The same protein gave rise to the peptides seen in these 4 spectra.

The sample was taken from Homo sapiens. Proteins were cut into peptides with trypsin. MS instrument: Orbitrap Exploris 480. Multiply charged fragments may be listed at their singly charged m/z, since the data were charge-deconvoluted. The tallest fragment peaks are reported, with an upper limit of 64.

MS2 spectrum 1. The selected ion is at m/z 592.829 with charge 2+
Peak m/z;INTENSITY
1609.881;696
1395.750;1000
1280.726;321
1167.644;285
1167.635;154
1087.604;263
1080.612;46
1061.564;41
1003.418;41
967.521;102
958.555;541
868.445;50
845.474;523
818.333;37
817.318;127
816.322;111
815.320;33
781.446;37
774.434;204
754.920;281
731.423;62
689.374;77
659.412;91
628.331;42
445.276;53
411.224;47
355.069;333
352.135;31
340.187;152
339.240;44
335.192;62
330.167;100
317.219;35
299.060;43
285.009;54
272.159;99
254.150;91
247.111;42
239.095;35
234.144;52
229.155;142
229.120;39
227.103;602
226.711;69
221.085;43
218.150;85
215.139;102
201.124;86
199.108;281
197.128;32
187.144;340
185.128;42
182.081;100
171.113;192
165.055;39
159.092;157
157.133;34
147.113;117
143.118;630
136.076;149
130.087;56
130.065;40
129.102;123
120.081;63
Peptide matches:
1) PEIADTLGAVAK (99%)
Fragment assignments:
| m/z | ion |
|---|---|
| 129.102 | y1-H2O |
| 130.087 | y1-NH3 |
| 147.113 | y1 |
| 199.108 | a2 |
| 201.124 | y2-NH3 |
| 218.150 | y2 |
| 227.103 | b2 |
| 254.150 | TLG-H2O internal |
| 272.159 | TLG internal |
| 317.219 | y3 |
| 330.167 | DTL internal |
| 340.187 | b3 |
| 411.224 | b4 |
| 445.276 | y5 |
| 659.412 | y7 |
| 774.434 | y8 |
| 845.474 | y9 |
| 868.445 | b9 |
| 958.555 | y10 |
| 967.521 | b10 |
| 1087.604 | y11 |

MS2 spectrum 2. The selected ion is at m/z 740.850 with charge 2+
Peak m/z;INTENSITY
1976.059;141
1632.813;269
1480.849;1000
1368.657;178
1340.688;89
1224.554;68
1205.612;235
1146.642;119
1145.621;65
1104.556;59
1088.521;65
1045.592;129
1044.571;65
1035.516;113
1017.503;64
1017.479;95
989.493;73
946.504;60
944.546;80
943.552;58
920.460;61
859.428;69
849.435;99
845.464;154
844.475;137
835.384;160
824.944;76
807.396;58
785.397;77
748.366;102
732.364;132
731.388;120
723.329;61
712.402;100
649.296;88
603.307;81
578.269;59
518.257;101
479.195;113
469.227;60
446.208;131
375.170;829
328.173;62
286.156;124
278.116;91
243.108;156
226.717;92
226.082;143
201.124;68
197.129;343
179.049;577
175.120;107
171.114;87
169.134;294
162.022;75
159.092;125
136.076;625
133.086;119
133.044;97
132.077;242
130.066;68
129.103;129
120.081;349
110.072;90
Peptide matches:
1) VWYEWAVTAPVC(cam) (99%)
Fragment assignments:
| m/z | ion |
|---|---|
| 133.044 | immonium C(cam) |
| 136.076 | immonium Y |
| 159.092 | immonium W |
| 179.049 | y1 |
| 278.116 | y2 |
| 286.156 | b2 |
| 375.170 | y3 |
| 446.208 | y4 |
| 479.195 | WYE internal |
| 835.384 | b6 |
| 1017.479 | b8-H2O |
| 1088.521 | b9-H2O |

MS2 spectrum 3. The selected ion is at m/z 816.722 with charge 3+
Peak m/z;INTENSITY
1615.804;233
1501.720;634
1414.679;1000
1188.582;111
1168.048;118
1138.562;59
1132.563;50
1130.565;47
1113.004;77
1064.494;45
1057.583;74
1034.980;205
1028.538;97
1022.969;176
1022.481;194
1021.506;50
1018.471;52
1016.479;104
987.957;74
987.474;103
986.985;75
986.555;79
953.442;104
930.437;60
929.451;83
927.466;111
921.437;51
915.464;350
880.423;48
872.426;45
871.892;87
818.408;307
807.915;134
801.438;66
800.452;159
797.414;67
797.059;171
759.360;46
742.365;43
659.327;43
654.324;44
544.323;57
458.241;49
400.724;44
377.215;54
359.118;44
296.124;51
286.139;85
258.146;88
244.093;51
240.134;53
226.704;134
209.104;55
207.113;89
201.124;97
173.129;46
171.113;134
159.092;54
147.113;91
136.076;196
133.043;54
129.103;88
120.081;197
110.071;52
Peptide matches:
1) LGSFADNELSPEC(cam)LDGAQHFLK (99%)
Fragment assignments:
| m/z | ion |
|---|---|
| 110.071 | immonium H |
| 120.081 | immonium F |
| 129.103 | y1-H2O |
| 133.043 | immonium C(cam) |
| 147.113 | y1 |
| 171.113 | b2 |
| 173.129 | LS-CO internal |
| 201.124 | LS internal |
| 240.134 | b3-H2O |
| 244.093 | NE internal |
| 258.146 | b3 |
| 286.139 | LDG internal |
| 400.724 | y7^2 |
| 458.241 | y8^2 |
| 544.323 | y4 |
| 659.327 | y11^2 |
| 742.365 | y13-H2O^2 |
| 800.452 | y7 |
| 807.915 | y14^2 |
| 872.426 | y15^2 |
| 915.464 | y8 |
| 929.451 | y16^2 |
| 930.437 | b9-NH3 |
| 1016.479 | b10-H2O |
| 1022.481 | y18^2 |
| 1028.538 | y9 |
| 1168.048 | y21^2 |
| 1188.582 | y10 |
| 1414.679 | y12 |
| 1501.720 | y13 |

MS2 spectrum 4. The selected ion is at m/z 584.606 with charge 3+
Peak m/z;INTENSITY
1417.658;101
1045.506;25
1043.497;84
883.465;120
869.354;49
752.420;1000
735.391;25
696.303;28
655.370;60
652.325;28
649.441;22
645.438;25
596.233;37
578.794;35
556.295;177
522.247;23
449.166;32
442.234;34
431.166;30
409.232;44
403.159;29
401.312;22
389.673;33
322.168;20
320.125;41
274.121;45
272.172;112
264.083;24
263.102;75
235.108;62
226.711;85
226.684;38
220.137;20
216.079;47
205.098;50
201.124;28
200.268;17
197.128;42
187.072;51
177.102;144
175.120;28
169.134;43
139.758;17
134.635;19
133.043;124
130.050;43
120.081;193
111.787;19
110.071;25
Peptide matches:
1) Q(deam)GFDFLC(cam)MPVFHPR (98%)
Fragment assignments:
| m/z | ion |
|---|---|
| 110.071 | immonium H |
| 120.081 | immonium F |
| 133.043 | immonium C(cam) |
| 169.134 | PV-CO internal |
| 175.120 | y1 |
| 177.102 | GF-CO internal |
| 187.072 | b2 |
| 197.128 | PV internal |
| 205.098 | GF internal |
| 235.108 | FD-CO internal |
| 263.102 | FD internal |
| 272.172 | y2 |
| 274.121 | LC(cam) internal |
| 320.125 | GFD internal |
| 409.232 | y3 |
| 442.234 | y7^2 |
| 449.166 | b4 |
| 522.247 | y8^2 |
| 556.295 | y4 |
| 578.794 | y9^2 |
| 596.233 | b5 |
| 652.325 | y10^2 |
| 655.370 | y5 |
| 735.391 | y6-NH3 |
| 752.420 | y6 |
| 869.354 | b7 |
| 883.465 | y7 |
| 1043.497 | y8 |

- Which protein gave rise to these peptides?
  Protein arginine N-methyltransferase 5 (PRMT5, O14744).

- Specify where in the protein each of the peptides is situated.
  PEIADTLGAVAK (24-35), QGFDFLCMPVFHPR (36-49), LGSFADNELSPECLDGAQHFLK (437-458), VWYEWAVTAPVC (611-622).

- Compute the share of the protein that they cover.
  Covered residues: 60/637 (9%).